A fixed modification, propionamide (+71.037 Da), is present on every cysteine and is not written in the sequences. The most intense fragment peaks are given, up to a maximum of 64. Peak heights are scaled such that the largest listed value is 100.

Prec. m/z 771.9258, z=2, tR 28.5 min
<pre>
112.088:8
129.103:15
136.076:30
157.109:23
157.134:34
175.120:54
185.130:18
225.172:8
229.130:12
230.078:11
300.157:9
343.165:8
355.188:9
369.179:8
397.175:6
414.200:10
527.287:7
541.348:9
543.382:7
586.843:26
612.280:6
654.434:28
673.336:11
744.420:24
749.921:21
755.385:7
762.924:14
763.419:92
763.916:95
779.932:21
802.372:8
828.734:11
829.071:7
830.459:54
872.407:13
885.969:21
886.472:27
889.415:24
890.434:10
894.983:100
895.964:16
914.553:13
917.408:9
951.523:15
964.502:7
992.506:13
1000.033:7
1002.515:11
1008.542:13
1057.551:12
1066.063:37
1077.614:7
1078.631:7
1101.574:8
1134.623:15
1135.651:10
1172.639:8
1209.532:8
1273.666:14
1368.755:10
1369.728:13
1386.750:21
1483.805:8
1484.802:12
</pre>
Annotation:
175.12  y1 +R
889.42  y7
1002.52  y8 +L
1101.57  y9 +V
1273.67  y11 +TA
1386.75  y12 +I
541.35  b5
654.43  b6 +L
914.55  b8 +PY
1077.61  b9 +Y
157.11  y1-H2O
229.13  y2-NH3
612.28  y5-NH3
872.41  y7-NH3
1369.73  y12-NH3
762.92  precursor-H2O(2+)
763.42  precursor-NH3(2+)
112.09  imm(R-NH3)
136.08  imm(Y)
763.92  precursor-NH3(2+) 13C
Proposed peptide: RITAVLPYYGYAR, very high
PTMs: none | Formula: C73H111N19O18 | Error: +1.0 ppm | Precursor neutral mass: 1541.837 Da

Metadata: Material from Desulfofundulus sp. TPOSR was analysed. Experimental condition: strain: TPOSR (DSM 110707); genome: GCF_011393055.1; material: cells; treatment: lactate (20 mM) as electron donor; time: mid-exponential phase. Digestion protease: trypsin. Acquired on Orbitrap Exploris 480 with HCD.